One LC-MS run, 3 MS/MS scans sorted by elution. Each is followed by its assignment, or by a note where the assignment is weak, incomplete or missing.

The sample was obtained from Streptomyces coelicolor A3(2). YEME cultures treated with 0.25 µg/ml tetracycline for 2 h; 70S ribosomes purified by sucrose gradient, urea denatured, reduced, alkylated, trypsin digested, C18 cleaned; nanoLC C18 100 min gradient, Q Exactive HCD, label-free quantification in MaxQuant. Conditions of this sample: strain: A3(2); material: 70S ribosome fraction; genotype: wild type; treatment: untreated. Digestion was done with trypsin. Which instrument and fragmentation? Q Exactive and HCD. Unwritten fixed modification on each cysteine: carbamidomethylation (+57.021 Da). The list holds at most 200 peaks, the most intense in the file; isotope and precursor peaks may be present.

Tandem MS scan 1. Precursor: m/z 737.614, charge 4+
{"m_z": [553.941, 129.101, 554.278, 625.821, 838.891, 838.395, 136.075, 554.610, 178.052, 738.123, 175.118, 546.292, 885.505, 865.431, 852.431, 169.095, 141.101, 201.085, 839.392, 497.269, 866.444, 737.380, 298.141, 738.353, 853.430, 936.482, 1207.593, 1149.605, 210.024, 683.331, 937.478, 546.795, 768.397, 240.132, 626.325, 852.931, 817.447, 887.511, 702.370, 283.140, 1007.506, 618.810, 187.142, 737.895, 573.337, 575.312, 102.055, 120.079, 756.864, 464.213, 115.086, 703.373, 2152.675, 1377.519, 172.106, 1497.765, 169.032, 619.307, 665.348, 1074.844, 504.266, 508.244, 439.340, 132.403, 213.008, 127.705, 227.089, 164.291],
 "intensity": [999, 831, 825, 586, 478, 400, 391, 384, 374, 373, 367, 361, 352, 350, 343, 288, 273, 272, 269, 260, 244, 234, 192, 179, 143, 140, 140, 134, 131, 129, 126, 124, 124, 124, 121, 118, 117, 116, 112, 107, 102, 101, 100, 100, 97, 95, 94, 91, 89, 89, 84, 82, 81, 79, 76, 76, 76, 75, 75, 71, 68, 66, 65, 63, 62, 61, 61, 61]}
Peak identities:
  768.397 b7
  865.431 b8
  936.482 b9
  504.266 b10++
  1207.593 b12
  852.431 b17++
  1007.506 b21++
  201.085 y2-H2O
  169.095 b3-NH3++
  102.055 imm(E)
  852.931 b17++ iso1
  853.430 b17++ iso2
  937.478 b9 iso1
Potential peptides:
1. KPQQQSAPAAEAPKAEAPAAAAPAESTGTEA at M+1 [tentative, 60%]
2. something else [tentative, 40%]
Precursor neutral mass: 2946.427 Da (M+1 peak)

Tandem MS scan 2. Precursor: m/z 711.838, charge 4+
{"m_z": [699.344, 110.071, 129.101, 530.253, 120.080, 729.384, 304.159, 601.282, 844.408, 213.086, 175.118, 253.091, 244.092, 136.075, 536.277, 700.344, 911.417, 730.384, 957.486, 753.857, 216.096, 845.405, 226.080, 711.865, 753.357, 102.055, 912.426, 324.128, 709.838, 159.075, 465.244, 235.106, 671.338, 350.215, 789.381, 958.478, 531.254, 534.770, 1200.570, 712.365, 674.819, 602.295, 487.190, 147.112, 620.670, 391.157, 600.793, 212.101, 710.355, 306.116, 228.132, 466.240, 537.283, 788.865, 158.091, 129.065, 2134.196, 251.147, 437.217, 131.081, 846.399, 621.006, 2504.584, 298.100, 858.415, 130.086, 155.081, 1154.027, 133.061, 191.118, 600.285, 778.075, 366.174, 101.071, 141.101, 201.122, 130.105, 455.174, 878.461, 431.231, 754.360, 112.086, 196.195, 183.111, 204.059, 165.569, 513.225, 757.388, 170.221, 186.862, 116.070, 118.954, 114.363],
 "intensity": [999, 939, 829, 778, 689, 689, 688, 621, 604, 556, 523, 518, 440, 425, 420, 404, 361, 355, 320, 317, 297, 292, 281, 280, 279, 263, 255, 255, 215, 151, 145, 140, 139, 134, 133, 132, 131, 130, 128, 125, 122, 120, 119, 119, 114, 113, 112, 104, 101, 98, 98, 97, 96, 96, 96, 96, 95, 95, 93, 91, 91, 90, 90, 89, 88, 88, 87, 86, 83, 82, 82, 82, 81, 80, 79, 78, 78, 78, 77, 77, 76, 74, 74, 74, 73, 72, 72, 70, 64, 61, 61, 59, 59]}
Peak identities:
  175.118 y1
  304.159 y2
  530.253 y4
  601.282 y5
  729.384 y6
  844.408 y7
  957.486 y8
  1200.570 y10
  600.793 y10++
  709.838 y12++
  753.357 y13++
  788.865 y14++
  350.215 b3
  465.244 b4
  536.277 b5
  699.344 b6
  911.417 b8
  158.091 y1-NH3
  513.225 y4-NH3
  534.770 y9-NH3++
  131.081 int. AS-CO
  159.075 int. AS
  213.086 int. PD
  216.096 int. NE-CO
  226.080 int. NE-H2O
  228.132 int. IN
  235.106 int. AY
  244.092 int. NE
  251.147 int. LH
  253.091 int. HD
  324.128 int. HDA
  366.174 int. LHD
  391.157 int. FDQ
  487.190 int. HDAY
  101.071 imm(Q)
  102.055 imm(E)
  110.071 imm(H)
  112.086 imm(R-NH3)
  120.080 imm(F)
  136.075 imm(Y)
  531.254 y4 iso1
  537.283 b5 iso1
  700.344 b6 iso1
  730.384 y6 iso1
  753.857 y13++ iso1
  754.360 y13++ iso2
  845.405 y7 iso1
  912.426 b8 iso1
Potential peptides:
1. VLHDAYPDINEASAFDQIDKAPEER at M+1 [good, 90%]
2. VLHDAYPDIN(deam)EASAFDQIDKAPEER [speculative, 10%]
PTMs: none
Formula: C124H187N33O44
Theoretical neutral mass: 2842.3410 Da
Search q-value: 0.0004
Taxon: Streptomyces coelicolor
Precursor neutral mass: 2843.323 Da (M+1 peak)

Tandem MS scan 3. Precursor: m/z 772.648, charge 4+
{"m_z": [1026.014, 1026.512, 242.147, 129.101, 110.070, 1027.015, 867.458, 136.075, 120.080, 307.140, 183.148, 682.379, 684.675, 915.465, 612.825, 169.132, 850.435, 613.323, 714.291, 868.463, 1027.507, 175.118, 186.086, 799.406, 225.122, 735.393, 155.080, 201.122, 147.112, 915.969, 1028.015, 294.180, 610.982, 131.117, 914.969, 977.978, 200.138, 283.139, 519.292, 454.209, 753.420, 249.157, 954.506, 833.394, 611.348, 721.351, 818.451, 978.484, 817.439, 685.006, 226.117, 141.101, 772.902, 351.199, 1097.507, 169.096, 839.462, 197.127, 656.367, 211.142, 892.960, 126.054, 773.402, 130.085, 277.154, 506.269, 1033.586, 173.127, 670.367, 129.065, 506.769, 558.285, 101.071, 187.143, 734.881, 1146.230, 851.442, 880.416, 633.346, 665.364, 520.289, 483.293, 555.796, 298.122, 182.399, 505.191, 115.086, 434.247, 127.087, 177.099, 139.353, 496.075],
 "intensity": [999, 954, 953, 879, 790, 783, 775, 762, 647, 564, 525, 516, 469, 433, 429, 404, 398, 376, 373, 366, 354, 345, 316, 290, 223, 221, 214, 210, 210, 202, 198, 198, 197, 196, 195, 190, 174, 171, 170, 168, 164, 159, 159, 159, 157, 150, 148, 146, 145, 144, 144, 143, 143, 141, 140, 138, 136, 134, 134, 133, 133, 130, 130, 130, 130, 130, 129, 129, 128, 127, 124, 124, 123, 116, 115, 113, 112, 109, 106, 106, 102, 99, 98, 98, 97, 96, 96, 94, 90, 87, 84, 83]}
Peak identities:
  147.112 y1
  307.140 y2
  454.209 y3
  714.291 y5
  1097.507 y9
  1026.014 y19++
  242.147 b2
  483.293 b4
  611.348 b6
  682.379 b7
  753.420 b8
  867.458 b9
  129.101 y1-H2O
  130.085 y1-NH3
  225.122 b2-NH3
  665.364 b7-NH3
  850.435 b9-NH3
  839.462 a9
  226.117 int. GPA
  283.139 int. ANP
  294.180 int. PPV
  351.199 int. PPVG
  519.292 int. PAPPVG
  101.071 imm(Q)
  110.070 imm(H)
  120.080 imm(F)
  851.442 b9-NH3 iso1
  868.463 b9 iso1
  1026.512 y19++ iso1
  1027.015 y19++ iso2
Potential peptides:
1. LQIQAGAANPAPPVGPALGQHGVNIMEFCK at M+2 [good, 90%]
PTMs: only the fixed ones
Formula: C136H217N39O39S2
Theoretical neutral mass: 3084.5637 Da
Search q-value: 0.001
Taxon: Streptomyces coelicolor
Precursor neutral mass: 3086.563 Da (M+2 peak)